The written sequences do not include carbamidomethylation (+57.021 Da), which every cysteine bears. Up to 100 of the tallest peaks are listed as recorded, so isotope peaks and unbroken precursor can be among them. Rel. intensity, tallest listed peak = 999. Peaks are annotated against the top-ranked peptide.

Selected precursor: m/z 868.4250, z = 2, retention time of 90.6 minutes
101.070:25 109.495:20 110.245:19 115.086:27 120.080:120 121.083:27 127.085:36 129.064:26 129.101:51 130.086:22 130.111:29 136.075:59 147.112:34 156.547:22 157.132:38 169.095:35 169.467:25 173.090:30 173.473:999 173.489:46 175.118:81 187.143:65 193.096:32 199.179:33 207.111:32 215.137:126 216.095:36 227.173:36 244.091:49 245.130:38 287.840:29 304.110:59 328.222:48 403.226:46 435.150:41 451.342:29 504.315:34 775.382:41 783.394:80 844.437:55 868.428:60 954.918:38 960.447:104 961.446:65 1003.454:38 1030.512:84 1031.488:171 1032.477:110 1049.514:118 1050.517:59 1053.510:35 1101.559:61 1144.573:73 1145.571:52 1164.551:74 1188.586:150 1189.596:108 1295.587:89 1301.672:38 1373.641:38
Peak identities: 175.118 [y1] | 403.226 [y3] | 844.437 [y7] | 1030.512 [y8] | 1101.559 [y9] | 1188.586 [y10] | 1301.672 [y11] | 304.110 [b3] | 435.150 [b4] | 101.070 [imm. Q] | 1189.596 [y10 isotope]
Candidate sequences:
1) SSEMISAWAQELVER	probable
Mods: none
Error: +6.2 ppm
Bond coverage: 8 of 14
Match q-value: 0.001
Observed mass: 1734.835 Da

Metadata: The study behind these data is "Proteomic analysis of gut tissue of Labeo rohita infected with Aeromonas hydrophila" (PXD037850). Sample from Labeo rohita. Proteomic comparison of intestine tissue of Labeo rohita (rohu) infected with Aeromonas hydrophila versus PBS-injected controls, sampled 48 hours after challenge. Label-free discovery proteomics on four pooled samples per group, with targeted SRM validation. Peptides were produced with trypsin as the protease. Note that the data were acquired on Orbitrap Fusion with HCD fragmentation.